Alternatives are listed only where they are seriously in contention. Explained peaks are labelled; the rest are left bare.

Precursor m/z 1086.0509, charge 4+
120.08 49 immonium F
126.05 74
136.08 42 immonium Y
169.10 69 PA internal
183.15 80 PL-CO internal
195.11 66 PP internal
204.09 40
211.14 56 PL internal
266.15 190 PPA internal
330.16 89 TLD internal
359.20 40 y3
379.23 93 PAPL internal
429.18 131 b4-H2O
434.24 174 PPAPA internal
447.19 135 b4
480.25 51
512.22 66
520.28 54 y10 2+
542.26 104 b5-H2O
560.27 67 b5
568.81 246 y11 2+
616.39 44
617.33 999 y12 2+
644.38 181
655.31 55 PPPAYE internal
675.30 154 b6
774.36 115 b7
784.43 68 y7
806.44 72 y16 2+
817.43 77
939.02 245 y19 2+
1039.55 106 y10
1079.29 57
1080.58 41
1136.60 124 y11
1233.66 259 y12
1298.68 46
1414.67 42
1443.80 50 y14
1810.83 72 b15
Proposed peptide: [Gln->pyro-Glu]-QYATLDVYNPFETREPPPAYEPPAPAPLPPPSAPSLQPSR
Confidence: highly likely, 90%
Mods: cyclisation to pyroglutamate on the N-terminus | Monoisotopic mass: 4340.1430 Da | Precursor mass error: +7.3 ppm | Matched intensity: 85% | Bonds covered: 13 of 39 | Taxon: Homo sapiens | Observed mass: 4340.174 Da

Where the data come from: Taxon: Homo sapiens. The sample: material: prostate tissue (FFPE radical prostatectomy); extract: whole cell protein extract, SAX fractionated; method: Super-SILAC spike-in reference, Q Exactive. Digestion of the proteins employed trypsin. Fragmentation method: HCD.